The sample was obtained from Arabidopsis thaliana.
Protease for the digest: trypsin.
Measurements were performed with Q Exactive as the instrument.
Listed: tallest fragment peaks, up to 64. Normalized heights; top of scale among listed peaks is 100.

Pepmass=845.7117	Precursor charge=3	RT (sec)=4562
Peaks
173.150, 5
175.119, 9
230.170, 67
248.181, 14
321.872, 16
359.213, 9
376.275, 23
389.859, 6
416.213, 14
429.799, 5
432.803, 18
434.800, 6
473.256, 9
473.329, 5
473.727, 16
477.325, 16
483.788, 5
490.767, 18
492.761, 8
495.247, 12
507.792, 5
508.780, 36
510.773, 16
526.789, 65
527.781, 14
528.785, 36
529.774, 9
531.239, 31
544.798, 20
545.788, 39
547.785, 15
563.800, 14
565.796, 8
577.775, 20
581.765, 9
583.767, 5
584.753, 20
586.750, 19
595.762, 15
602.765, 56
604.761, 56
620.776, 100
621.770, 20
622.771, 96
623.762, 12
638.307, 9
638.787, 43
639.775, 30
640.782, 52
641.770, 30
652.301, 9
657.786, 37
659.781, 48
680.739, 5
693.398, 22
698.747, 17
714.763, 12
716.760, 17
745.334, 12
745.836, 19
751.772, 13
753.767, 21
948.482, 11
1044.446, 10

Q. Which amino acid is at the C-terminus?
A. Lysine (K).

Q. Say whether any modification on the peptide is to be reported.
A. Yes, the peptide carries a TMT 6/10/11-plex tag on the N-terminus, phosphorylation on S13 and a TMT 6/10/11-plex tag on K18.

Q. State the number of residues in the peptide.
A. The peptide has 18 residues.

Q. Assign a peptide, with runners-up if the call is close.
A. (tmt)-ENSRDDDELADAS(ph)DSETK(tmt)
Estimated confidence: 0.95

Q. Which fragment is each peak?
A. cleaved tag at 230.170, b1+ at 359.213, y1+ at 376.275, b5++ at 416.213, b2+ at 473.256, b6++ at 473.727, y2+ at 477.325, b7++ at 531.239, b8-H2O++ at 586.750, b8++ at 595.762, b9++ at 652.301, y4+ at 693.398, b11++ at 745.334, b11++ isotope at 745.836, y7-H3PO4+ at 948.482, b7-NH3+ at 1044.446